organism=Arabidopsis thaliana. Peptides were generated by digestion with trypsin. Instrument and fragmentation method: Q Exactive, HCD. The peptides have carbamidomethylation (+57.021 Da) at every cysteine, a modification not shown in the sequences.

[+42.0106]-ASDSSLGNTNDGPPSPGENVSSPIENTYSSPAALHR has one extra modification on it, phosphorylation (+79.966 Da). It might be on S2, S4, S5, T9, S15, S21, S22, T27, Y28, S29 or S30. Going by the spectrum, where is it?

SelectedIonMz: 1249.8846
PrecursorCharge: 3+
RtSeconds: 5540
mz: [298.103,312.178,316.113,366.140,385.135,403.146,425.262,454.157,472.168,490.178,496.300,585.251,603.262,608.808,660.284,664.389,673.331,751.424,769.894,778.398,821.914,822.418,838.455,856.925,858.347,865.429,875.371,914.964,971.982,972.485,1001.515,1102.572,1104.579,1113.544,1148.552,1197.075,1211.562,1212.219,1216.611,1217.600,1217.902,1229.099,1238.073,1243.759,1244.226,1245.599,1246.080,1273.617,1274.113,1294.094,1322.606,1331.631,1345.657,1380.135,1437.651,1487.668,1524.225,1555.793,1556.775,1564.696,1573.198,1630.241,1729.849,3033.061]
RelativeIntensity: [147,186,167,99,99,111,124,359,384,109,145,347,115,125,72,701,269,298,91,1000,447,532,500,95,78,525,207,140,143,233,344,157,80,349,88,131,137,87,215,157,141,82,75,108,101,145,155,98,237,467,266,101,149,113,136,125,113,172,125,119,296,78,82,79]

With the modification at S15, the peptide reads [+42.0106]-ASDSSLGNTNDGPPS[+79.9663]PGENVSSPIENTYSSPAALHR. S15, not T9, is consistent with b9 at 875.371, y24^2 at 1294.094 and y25^2 at 1322.606. Ion evidence (y16^2 at 865.429, y18^2 at 971.982 and y21^2 at 1113.544) fits S15, not S21. Looking at y15^2 at 821.914, y16^2 at 865.429 and y21^2 at 1113.544, the match is with S15, not with S22.

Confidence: high
Fragment annotation: 298.10 [b3-H2O]; 312.18 [y2]; 316.11 [b3]; 385.14 [b4-H2O]; 403.15 [b4]; 425.26 [y3]; 472.17 [b5-H2O]; 490.18 [b5]; 496.30 [y4]; 585.25 [b6-H2O]; 603.26 [b6]; 608.81 [y11^2]; 660.28 [b7]; 664.39 [y6]; 673.33 [y12^2]; 751.42 [y7]; 778.40 [y14^2]; 821.91 [y15^2]; 822.42 [y15^2+i]; 838.46 [y8]; 858.35 [b9-NH3]; 865.43 [y16^2]; 875.37 [b9]; 914.96 [y17^2]; 971.98 [y18^2]; 972.49 [y18^2+i]; 1001.52 [y9]; 1102.57 [y10]; 1113.54 [y21^2]; 1216.61 [y11]; 1273.62 [y25-H3PO4^2]; 1274.11 [y25-H3PO4^2+i]; 1294.09 [y24^2]; 1322.61 [y25^2]; 1345.66 [y12]; 1487.67 [y28^2]; 1555.79 [y14]; 1564.70 [y30-NH3^2]; 1573.20 [y30^2]; 1729.85 [y16]